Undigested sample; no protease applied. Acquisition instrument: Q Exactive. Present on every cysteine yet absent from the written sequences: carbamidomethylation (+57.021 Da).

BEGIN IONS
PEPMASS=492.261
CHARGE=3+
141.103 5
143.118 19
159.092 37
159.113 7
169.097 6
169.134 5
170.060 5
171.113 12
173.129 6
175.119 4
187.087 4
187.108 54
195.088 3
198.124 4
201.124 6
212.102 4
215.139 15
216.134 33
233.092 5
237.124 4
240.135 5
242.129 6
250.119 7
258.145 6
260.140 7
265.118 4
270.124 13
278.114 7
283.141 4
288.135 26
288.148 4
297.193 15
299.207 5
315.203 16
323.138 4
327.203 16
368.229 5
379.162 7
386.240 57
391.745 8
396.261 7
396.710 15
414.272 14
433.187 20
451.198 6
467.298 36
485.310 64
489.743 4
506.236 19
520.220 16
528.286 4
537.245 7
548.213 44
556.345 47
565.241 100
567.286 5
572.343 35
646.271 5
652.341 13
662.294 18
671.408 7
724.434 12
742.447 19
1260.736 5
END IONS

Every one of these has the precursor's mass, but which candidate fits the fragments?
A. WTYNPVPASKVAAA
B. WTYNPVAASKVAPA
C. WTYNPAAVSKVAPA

C, which is WTYNPAAVSKVAPA.

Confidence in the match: confident
Peak annotations:
b4	565.241
y5	485.310
internal AVSK	386.240
y2	187.108
b4-NH3	548.213
W immonium	159.092
y6	572.343
internal SK	216.134
b2	288.135
b3-H2O	433.187
internal AV-CO	143.118
y8	742.447
b5	662.294
internal VSK	315.203
y7-H2O++	327.203
internal VSK-H2O	297.193
internal VSKV	414.272
b2-H2O	270.124
internal AV	171.113
y8-H2O	724.434
a4	537.245
internal TYN	379.162
y7	671.408
internal YN	278.114
internal KVAP	396.261
internal YN-CO	250.119
a2	260.140
y3	258.145
y2-H2O	169.097
b3	451.198
internal KVA	299.207
y3-H2O	240.135
internal TY-CO	237.124
internal TY	265.118
internal SK-H2O	198.124
internal NP	212.102
internal NPA	283.141